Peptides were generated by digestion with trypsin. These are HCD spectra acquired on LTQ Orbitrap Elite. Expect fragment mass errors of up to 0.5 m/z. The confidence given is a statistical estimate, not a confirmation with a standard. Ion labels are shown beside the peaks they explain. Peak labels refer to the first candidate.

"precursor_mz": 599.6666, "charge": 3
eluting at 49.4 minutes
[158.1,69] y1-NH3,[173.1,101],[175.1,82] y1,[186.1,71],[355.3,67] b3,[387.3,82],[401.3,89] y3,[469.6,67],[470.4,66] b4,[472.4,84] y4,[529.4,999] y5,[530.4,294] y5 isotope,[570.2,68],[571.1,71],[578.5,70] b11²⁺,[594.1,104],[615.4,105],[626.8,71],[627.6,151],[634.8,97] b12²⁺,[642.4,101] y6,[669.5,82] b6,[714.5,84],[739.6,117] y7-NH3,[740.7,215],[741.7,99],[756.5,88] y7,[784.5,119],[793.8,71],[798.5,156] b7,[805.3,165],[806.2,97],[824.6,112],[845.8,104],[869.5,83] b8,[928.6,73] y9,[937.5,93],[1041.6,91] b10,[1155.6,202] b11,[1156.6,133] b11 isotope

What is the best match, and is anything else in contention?
1) KLLDQAEAGDNIGALLR 99%

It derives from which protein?
Elongation factor Tu (tuf, B8I5N8, Ruminiclostridium cellulolyticum), residues 270 to 286.

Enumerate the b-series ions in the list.
b3, b4, b6, b7, b8, b10, b11 and b12.